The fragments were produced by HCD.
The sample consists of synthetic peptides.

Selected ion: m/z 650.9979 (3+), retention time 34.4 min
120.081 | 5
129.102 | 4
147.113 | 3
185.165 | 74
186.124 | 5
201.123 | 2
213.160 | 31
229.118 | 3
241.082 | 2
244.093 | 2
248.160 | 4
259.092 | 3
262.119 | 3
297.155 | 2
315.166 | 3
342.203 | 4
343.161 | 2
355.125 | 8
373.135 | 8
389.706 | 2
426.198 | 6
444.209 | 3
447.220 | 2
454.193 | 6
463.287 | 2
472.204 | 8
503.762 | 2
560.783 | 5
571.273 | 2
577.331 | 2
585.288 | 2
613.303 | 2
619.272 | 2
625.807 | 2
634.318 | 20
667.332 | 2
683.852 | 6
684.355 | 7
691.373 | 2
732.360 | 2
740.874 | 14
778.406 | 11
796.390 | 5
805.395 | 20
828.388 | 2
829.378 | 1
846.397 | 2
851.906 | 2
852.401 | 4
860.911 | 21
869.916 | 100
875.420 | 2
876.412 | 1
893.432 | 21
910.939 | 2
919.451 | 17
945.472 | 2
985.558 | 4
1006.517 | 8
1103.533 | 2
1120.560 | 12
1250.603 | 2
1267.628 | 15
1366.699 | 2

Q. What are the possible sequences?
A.
1. LVEENVFNIDSNNSKTK, probability 99%

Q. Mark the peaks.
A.
869.916 → y15^2
185.165 → a2
213.160 → b2
860.911 → y15-H2O^2
893.432 → y8
805.395 → y14^2
634.318 → y11^2
919.451 → y16^2
1267.628 → y11
740.874 → y13^2
1120.560 → y10
778.406 → y7
373.135 → internal EEN
355.125 → internal EEN-H2O
1006.517 → y9
472.204 → internal VEEN
684.355 → b6
683.852 → y12^2
560.783 → y10^2
120.081 → immonium F
796.390 → y14-H2O^2
248.160 → y2
342.203 → b3
129.102 → y1-H2O
259.092 → internal EE
229.118 → internal VE
262.119 → internal FN
147.113 → y1
1250.603 → y11-NH3
343.161 → internal ENV
241.082 → internal EE-H2O
691.373 → y6
447.220 → y8^2
503.762 → y9^2
732.360 → y13-NH3^2
1103.533 → y10-NH3
875.420 → y8-H2O
463.287 → y4
625.807 → y11-NH3^2
585.288 → b5
910.939 → y16-NH3^2
577.331 → y5
244.093 → internal EN
389.706 → y7^2
201.123 → internal VE-CO
613.303 → y16^3
1366.699 → y12
667.332 → b6-NH3
945.472 → b8
876.412 → y8-NH3